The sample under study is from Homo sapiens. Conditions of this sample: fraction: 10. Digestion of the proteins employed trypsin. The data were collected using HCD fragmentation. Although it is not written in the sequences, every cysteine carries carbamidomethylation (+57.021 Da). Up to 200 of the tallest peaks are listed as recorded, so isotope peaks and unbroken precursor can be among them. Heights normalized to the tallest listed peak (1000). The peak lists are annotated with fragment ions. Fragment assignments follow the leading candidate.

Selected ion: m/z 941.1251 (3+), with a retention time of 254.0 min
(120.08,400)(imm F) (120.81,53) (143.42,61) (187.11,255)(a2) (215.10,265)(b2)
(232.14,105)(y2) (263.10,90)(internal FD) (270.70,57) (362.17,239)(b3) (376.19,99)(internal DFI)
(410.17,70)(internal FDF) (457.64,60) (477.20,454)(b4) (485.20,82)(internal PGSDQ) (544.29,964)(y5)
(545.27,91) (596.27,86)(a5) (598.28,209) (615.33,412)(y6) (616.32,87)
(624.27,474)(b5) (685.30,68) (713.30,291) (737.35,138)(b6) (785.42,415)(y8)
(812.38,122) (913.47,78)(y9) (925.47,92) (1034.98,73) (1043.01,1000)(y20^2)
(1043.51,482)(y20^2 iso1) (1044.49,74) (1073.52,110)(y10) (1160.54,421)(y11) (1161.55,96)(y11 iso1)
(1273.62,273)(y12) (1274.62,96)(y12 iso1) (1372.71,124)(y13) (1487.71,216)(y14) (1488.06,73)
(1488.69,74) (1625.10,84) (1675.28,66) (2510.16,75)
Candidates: {"DVFDFIPGSDQLN(deam)VISCQGLAPSQGR": "90%", "DVFDFIPGSDQ(deam)LNVISCQGLAPSQGR": "5%"}
Localization is not certain.
Modified residues: deamidation on N13; Chemical formula: C122H189N33O42S; Intensity explained: 81%; Bonds covered: 15 of 25; Protein's organism: Homo sapiens